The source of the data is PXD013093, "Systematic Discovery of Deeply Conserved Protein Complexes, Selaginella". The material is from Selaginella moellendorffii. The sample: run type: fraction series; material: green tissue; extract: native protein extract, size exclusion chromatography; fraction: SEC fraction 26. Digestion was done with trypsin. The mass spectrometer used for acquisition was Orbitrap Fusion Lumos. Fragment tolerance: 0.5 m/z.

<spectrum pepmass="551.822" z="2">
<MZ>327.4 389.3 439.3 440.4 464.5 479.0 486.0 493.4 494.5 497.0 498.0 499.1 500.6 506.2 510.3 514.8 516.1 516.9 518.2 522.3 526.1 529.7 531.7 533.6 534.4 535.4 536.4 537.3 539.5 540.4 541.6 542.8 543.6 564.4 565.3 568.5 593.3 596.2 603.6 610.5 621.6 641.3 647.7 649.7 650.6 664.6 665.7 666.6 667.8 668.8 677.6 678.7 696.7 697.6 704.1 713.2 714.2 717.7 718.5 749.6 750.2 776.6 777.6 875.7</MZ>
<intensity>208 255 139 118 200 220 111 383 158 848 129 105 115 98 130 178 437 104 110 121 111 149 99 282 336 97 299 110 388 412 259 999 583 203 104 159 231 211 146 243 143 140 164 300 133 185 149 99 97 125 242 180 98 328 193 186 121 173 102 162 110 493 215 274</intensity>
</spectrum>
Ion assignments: 327.4 = b(3); 493.4 = y(4); 494.5 = y(4) 13C; 539.5 = b(5); 542.8 = p-18(2+); 564.4 = y(5); 610.5 = b(6); 677.6 = y(6); 776.6 = y(7); 777.6 = y(7) 13C; 875.7 = y(8)
Peptide call: NLVVLAGFNR, 0.99
Formula: C50H83N15O13
Calculated monoisotopic mass: 1101.6295 Da
Share of listed intensity explained: 27%
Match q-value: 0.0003
Stretches of unproven order: N1-L2, G7-R10